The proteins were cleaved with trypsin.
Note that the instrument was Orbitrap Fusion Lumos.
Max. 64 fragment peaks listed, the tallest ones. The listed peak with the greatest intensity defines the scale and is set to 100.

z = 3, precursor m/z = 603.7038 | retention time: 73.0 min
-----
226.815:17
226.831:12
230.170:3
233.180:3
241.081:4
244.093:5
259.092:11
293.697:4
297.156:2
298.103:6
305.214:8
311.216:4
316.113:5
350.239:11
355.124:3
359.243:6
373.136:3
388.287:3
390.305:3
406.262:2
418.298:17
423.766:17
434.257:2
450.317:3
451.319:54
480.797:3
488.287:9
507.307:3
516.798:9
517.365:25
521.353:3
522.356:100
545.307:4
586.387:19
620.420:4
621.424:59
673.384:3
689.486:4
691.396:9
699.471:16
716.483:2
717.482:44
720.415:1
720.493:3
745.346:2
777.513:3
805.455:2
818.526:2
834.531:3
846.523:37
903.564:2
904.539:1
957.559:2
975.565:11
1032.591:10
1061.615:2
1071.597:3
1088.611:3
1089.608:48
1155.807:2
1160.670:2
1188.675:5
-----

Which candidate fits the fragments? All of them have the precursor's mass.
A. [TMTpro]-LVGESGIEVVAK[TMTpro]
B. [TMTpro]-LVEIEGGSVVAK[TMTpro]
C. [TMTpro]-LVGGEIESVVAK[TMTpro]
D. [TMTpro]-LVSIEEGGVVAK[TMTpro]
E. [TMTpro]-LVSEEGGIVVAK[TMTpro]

Option D, [TMTpro]-LVSIEEGGVVAK[TMTpro]. b and y ion matches: 9 for A, 9 for B, 9 for C, 15 for D and 9 for E.

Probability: 99%
What each peak is: 241.081 -> int(EE-H2O) | 244.093 -> int(EGG) | 259.092 -> int(EE) | 298.103 -> int(EEG-H2O) | 305.214 -> tag ion | 311.216 -> y3++ | 316.113 -> int(EEG) | 373.136 -> int(EEGG) | 390.305 -> a1 | 418.298 -> b1 | 451.319 -> y1 | 517.365 -> b2 | 522.356 -> y2 | 586.387 -> b3-H2O | 621.424 -> y3 | 689.486 -> a4 | 699.471 -> b4-H2O | 717.482 -> b4 | 720.493 -> y4 | 777.513 -> y5 | 818.526 -> a5 | 834.531 -> y6 | 846.523 -> b5 | 957.559 -> b6-H2O | 975.565 -> b6 | 1032.591 -> b7 | 1061.615 -> a8 | 1071.597 -> b8-H2O | 1089.608 -> b8 | 1188.675 -> b9